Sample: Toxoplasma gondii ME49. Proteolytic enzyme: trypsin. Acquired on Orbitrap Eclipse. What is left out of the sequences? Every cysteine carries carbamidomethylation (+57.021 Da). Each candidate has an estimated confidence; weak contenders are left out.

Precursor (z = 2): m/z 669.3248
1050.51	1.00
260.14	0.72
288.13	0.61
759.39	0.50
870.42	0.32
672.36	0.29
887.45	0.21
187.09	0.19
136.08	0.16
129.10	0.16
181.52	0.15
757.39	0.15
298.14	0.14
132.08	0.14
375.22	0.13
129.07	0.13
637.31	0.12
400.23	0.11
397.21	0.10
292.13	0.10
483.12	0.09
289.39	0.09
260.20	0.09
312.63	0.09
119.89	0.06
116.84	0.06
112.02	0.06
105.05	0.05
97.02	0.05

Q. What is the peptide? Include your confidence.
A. TWYQSPAEVEK
ID confidence: 99%

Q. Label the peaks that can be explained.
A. 129.10 y1-H2O; 136.08 immonium Y; 260.14 a2; 288.13 b2; 292.13 int. YQ; 298.14 int. PAE; 375.22 y3; 397.21 int. PAEV; 672.36 y6; 759.39 y7; 870.42 y8-NH3; 887.45 y8; 1050.51 y9

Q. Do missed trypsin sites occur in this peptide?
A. No site was missed.